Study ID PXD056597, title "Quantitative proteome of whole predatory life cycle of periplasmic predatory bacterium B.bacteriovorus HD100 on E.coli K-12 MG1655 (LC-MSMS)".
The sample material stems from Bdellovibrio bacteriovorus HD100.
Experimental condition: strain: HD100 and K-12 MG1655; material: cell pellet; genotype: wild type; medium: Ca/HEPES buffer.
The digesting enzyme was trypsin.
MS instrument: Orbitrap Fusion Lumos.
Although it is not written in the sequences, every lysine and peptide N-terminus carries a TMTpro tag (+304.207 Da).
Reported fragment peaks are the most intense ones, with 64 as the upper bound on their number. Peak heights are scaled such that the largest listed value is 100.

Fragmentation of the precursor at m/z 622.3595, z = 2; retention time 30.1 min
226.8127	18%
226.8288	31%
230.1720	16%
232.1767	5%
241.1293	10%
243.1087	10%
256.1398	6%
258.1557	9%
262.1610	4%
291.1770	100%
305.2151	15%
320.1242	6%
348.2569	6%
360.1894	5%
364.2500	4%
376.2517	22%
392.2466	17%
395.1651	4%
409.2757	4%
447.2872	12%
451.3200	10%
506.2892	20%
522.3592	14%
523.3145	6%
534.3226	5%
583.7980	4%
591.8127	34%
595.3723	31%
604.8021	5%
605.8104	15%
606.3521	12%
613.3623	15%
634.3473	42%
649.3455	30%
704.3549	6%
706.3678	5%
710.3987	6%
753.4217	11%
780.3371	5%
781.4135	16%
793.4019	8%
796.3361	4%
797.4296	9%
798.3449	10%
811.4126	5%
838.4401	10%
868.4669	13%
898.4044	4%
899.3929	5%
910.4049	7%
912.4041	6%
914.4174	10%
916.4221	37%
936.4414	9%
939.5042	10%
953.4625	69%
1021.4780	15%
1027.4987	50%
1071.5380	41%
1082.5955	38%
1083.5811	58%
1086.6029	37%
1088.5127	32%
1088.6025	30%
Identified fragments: 305.22 is tag ion, 348.26 is a1, 376.25 is b1, 447.29 is b2, 451.32 is y1, 534.32 is b3, 595.37 is y3, 649.35 is b4, 706.37 is b5, 710.40 is y4, 793.40 is b6, 797.43 is y5, 868.47 is y6
Rank 1: AASDGSK (confident)
Molecular formula: C40[13C]14H92N10[15N]4O18; Theoretical neutral mass: 1242.7065 Da; Backbone bonds with an ion: 6 of 6; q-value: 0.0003; Measured neutral mass: 1242.704 Da